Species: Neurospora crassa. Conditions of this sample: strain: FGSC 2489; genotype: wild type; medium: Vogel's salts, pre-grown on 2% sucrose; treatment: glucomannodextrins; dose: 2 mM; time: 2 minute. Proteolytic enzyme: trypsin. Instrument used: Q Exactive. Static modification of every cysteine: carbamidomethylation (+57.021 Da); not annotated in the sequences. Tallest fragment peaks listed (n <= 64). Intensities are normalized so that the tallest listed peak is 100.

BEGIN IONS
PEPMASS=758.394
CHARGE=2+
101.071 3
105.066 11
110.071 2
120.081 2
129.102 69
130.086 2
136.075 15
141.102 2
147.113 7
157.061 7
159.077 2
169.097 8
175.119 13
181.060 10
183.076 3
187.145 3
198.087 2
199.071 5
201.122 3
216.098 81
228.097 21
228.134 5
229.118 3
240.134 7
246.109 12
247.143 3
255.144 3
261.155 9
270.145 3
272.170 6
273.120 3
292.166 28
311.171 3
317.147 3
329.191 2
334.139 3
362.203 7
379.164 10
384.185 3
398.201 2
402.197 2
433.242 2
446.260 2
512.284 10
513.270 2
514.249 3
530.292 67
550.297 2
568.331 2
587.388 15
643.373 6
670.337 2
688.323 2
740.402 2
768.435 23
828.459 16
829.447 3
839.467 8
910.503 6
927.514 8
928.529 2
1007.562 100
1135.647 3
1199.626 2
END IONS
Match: SSAAGSQVANIPATNK
Reliability: 99%
Protein match: biotin synthase (bio-1, Q7RXK2); Species: Neurospora crassa; Measured neutral mass: 1514.773 Da; Residues whose order the peaks leave open: S1-A3, G5-Q7, A9-N10
Peaks accounted for:
  216.098 AGS internal
  129.102 y1-H2O
  530.292 y5
  228.097 b3-H2O
  828.459 y8
  246.109 b3
  512.284 y5-H2O
  261.155 y2
  927.514 y9
  362.203 y3
  147.113 y1
  157.061 b2-H2O
  643.373 y6
  910.503 y9-NH3
  384.185 PATN internal
  270.145 PAT internal
  317.147 b4
  273.120 GSQ internal
  101.071 Imm-Q
  130.086 y1-NH3
  198.087 AGS-H2O internal
  513.270 y5-NH3
  433.242 y4
  688.323 b8
  1199.626 y12
  740.402 y7-NH3